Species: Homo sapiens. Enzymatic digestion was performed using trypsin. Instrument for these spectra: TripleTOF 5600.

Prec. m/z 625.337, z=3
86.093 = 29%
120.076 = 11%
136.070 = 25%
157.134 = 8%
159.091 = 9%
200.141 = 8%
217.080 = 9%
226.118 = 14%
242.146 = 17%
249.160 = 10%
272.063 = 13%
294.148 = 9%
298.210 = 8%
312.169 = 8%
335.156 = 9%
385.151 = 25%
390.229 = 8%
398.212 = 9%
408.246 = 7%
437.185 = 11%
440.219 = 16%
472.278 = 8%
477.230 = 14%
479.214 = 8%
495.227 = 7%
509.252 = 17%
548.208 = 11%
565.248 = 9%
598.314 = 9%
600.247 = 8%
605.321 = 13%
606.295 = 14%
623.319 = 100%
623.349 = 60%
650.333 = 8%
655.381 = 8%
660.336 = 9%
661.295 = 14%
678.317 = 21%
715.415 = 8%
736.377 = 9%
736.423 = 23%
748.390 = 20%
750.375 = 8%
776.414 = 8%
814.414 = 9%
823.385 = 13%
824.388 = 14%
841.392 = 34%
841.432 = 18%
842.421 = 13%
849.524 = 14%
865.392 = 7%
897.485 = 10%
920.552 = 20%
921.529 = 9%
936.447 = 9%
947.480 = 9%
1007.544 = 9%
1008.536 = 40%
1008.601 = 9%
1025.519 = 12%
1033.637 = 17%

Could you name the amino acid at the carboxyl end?
Lysine, K.

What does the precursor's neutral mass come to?
Neutral mass: 1872.989 Da; formula: (m/z − 1.00728) × 3.

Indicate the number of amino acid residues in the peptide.
It has 15 residues.

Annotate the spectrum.
623.319	y5
841.392	b6
385.151	b3-NH3
736.423	y6
678.317	b5
509.252	y4-NH3
440.219	internal-YLY
606.295	y5-NH3
661.295	b5-NH3
823.385	b6-H2O
1025.519	b8
437.185	internal-C[Carbamidomethyl]LY
548.208	b4-NH3
565.248	b4
936.447	b7-H2O
398.212	y3
298.210	internal-LAL
312.169	y5++
650.333	a5
655.381	y11++

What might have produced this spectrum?
QC[Carbamidomethyl]LYLYLALLPQNHK
ID confidence: 0.99
Could also be: none in contention